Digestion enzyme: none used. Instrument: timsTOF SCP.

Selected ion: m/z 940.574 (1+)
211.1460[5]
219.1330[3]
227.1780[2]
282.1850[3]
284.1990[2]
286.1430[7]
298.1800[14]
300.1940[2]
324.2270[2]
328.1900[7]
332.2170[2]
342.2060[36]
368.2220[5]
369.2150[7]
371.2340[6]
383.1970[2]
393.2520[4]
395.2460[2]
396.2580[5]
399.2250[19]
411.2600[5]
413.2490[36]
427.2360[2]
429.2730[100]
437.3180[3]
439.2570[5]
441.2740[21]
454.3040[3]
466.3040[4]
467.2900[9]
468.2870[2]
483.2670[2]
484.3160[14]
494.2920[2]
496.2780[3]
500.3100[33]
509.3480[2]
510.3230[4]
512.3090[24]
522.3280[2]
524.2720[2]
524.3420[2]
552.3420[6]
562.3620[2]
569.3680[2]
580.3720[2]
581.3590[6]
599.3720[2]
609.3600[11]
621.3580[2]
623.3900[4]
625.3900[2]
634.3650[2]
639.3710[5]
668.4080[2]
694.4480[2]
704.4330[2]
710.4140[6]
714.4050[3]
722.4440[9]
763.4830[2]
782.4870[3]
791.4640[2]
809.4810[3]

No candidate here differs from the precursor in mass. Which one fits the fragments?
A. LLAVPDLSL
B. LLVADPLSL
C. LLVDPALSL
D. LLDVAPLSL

(D)

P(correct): 98%
Fragment assignments: 429.2730 (y4), 342.2060 (b3), 500.3100 (y5), 512.3090 (b5), 441.2740 (b4), 399.2250 (internal LDVA), 298.1800 (internal PLS), 484.3160 (a5), 609.3600 (b6), 722.4440 (b7), 286.1430 (internal DVA), 369.2150 (internal APLS), 328.1900 (internal LDV), 581.3590 (y6-H2O), 411.2600 (y4-H2O), 211.1460 (internal PL), 219.1330 (y2), 282.1850 (internal APL), 714.4050 (y7), 809.4810 (b8), 791.4640 (b8-H2O), 383.1970 (internal DVAP), 494.2920 (b5-H2O), 599.3720 (y6), 694.4480 (a7), 227.1780 (b2), 704.4330 (b7-H2O), 332.2170 (y3)